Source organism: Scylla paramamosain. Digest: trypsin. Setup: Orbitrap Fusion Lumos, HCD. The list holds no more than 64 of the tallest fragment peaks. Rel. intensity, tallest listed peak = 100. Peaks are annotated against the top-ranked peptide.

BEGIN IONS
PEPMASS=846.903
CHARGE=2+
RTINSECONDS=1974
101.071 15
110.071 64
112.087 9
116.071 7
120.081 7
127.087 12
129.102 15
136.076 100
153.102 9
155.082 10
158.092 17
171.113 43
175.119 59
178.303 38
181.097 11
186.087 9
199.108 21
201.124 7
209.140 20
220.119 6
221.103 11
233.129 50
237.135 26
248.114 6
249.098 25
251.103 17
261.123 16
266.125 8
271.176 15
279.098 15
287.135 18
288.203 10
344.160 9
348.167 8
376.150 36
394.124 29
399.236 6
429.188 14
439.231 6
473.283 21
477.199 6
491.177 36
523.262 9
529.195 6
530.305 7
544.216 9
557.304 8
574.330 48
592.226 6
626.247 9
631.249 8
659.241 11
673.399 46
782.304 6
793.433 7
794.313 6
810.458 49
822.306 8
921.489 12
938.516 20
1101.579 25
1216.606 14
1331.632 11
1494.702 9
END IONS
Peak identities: y1 +R at 175.119, y2 +L at 288.203, y4 +GQ at 473.283, y5 +T at 574.330, y6 +V at 673.399, y7 +H at 810.458, y8 +Q at 938.516, y9 +Y at 1101.579, y10 +D at 1216.606, y11 +D at 1331.632, y12 +Y at 1494.702, b2 +TP at 199.108, b4 +YD at 477.199, b5 +D at 592.226, y1-NH3 at 158.092, y2-NH3 at 271.176, y3-NH3 at 399.236, y5-NH3 at 557.304, y7-NH3 at 793.433, y8-NH3 at 921.489, b2-H2O at 181.097, b3-H2O at 344.160, a2 at 171.113, int(GQ) at 186.087, int(VT) at 201.124, int(HV-CO) at 209.140, int(PY-CO) at 233.129, int(HV) at 237.135, int(YD-CO) at 251.103, int(PY) at 261.123, int(QH) at 266.125, int(YD) at 279.098, int(TGQ) at 287.135, int(PYD) at 376.150, int(YDD) at 394.124, int(YQH) at 429.188, int(PYDD) at 491.177, int(DYQH) at 544.216, int(PYDDYQ) at 782.304, immonium Q at 101.071, immonium H at 110.071, immonium R-NH3 at 112.087, immonium Y at 136.076
Top candidate: TPYDDYQHVTGQLR (prob. 0.99)
Molecular formula: C74H109N21O25 | Calculated monoisotopic mass: 1691.7903 Da | Share of listed intensity explained: 81% | Residues the ladder does not order: T1-P2, G11-Q12